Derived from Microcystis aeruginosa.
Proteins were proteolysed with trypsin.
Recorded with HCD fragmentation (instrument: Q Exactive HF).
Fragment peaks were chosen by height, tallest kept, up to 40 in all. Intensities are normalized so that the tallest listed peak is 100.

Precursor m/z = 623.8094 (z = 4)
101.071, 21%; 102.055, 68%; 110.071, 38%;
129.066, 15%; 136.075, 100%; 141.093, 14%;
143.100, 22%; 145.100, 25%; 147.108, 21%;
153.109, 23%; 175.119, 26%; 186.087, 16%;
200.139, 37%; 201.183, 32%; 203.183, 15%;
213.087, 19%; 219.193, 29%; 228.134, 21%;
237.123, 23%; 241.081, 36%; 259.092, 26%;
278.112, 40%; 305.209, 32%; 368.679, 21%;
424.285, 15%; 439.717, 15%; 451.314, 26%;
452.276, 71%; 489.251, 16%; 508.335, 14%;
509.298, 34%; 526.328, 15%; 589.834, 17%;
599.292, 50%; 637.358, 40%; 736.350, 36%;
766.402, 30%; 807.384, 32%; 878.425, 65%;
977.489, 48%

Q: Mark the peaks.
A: 101.071 imm. Q | 102.055 imm. E | 110.071 imm. H | 136.075 imm. Y | 175.119 y1 | 186.087 internal GQ | 200.139 internal NI-CO | 228.134 internal NI | 241.081 internal EE-H2O | 259.092 internal EE | 278.112 internal YN | 368.679 y6++ | 424.285 a1 | 439.717 y8++ | 452.276 b1 | 489.251 y9++ | 509.298 b2 | 599.292 y5 | 637.358 b3 | 736.350 y6 | 766.402 b4 | 807.384 y7 | 878.425 y8 | 977.489 y9

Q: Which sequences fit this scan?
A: (itraq8)-FGQEEETYNIVAAHGYFGR, secure

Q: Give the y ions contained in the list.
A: y1, y5, y6, y7, y8 and y9.

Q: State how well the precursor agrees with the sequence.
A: From the calculated m/z, 623.8091, an error of +0.4 ppm follows.

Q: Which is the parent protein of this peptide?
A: Photosystem II protein D1 (psbA1, B0JIS8), residues 239 to 257.

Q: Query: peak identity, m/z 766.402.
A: m/z: 766.402 | Ion: b4 | Description: the first 4 residues (FGQE), charge 1+